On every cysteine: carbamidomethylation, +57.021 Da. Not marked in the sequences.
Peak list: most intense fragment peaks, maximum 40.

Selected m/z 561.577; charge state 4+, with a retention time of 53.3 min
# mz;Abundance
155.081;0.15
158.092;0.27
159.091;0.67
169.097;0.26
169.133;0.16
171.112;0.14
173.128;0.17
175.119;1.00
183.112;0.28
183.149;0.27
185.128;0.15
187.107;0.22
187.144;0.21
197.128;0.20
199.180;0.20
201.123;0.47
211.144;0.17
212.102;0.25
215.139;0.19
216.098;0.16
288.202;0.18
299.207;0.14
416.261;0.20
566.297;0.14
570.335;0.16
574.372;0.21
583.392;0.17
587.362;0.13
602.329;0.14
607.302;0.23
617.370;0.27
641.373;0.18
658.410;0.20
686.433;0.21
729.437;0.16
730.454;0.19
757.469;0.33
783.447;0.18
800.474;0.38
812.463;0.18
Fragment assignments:
175.119  y(1) +R
288.202  y(2) +I
416.261  y(3) +Q
587.362  y(4) +K(+43.01)
729.437  y(6) +AA
800.474  y(7) +A
607.302  b(5)
158.092  y(1)-NH3
570.335  y(4)-NH3
641.373  y(5)-NH3
783.447  y(7)-NH3
Peptide call: KYSEVKPALTNLVAAAK(+43.01)QIR, probability 40%
Precursor neutral mass: 2242.279 Da

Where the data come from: Digested with trypsin. Ion dissociation was performed by HCD.